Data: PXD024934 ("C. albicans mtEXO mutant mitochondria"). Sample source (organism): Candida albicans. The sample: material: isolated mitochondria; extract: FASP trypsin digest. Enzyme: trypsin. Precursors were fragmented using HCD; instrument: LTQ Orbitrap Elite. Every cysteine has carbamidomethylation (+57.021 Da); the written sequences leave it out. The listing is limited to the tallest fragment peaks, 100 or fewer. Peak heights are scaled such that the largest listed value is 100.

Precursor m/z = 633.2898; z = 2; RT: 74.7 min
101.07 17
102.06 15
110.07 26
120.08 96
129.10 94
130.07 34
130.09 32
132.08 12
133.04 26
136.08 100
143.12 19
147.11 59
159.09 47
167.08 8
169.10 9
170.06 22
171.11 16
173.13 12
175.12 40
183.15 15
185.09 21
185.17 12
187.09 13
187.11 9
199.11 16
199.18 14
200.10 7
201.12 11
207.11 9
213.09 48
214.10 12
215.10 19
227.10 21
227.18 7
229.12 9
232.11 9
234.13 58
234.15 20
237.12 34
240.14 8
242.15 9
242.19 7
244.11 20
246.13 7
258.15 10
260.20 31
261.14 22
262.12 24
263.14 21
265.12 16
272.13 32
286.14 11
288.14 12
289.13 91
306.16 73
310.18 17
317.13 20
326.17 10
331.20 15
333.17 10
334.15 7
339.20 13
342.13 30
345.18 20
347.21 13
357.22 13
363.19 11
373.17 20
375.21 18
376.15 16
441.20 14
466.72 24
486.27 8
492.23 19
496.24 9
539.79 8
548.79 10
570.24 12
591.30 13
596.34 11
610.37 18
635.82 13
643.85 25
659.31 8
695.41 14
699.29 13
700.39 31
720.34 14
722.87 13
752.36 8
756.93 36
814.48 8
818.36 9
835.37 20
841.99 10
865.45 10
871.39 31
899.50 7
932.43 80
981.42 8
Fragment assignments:
* 120.08 = F immonium
* 129.10 = y1-H2O
* 932.43 = y8
* 306.16 = a2
* 147.11 = y1
* 159.09 = W immonium
* 130.09 = y1-NH3
* 342.13 = int. PDE
* 466.72 = y8^2
* 345.18 = y3-H2O
* 234.15 = y2
* 835.37 = y7
* 492.23 = y4
* 102.06 = E immonium
* 441.20 = int. PDEV
* 720.34 = y6
* 699.29 = int. PDEVEE
* 591.30 = y5
* 570.24 = int. PDEVE
* 363.19 = y3
* 334.15 = b2
Best hit: WFPDEVEESK (prob. 99%)
Mods: none
Elemental formula: C58H80N12O20
Mass error: +3.1 ppm
Matched intensity: 33%
From protein: Uncharacterized protein (CAALFM_C304620CA, Q5ANI3)
Protein positions: 115-124
Species: Candida albicans
Measured neutral mass: 1264.565 Da